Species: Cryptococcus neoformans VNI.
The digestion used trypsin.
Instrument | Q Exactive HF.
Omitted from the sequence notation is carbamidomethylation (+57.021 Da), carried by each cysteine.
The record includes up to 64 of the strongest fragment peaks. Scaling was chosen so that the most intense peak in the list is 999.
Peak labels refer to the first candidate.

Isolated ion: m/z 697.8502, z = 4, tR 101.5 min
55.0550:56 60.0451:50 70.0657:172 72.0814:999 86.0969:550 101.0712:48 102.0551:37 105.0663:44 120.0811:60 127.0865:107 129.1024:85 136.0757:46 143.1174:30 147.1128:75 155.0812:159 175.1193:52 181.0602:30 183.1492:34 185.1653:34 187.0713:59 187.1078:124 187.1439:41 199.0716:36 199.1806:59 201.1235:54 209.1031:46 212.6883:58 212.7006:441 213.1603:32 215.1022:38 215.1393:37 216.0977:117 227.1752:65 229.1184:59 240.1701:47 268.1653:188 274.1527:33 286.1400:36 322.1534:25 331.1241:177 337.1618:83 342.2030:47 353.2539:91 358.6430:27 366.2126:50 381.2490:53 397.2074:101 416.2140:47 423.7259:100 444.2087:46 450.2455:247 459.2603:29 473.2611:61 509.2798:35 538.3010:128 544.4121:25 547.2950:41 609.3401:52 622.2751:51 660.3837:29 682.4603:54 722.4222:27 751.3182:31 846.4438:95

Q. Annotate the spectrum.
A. 60.05 imm S | 70.07 imm P | 72.08 imm V | 86.10 imm L/I | 101.07 imm Q | 102.06 imm E | 175.12 y1 | 187.07 internal-AD | 187.11 internal-DV-CO | 199.18 internal-LL-CO | 209.10 b2 | 215.10 internal-DV | 227.18 internal-LL | 274.15 b5^2 | 286.14 internal-ADV | 322.15 y2 | 331.12 internal-NSE | 337.16 b3 | 366.21 b7^2 | 397.21 internal-PLAD | 423.73 b8^2 | 450.25 b4 | 473.26 b9^2 | 547.30 b5 | 622.28 y4 | 660.38 b6 | 751.32 y5 | 846.44 b8

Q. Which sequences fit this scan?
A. AHQIPLADVASNSEHLQLLENWM[Oxidation]R, probability 99%

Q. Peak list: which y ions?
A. y1, y2, y4 and y5.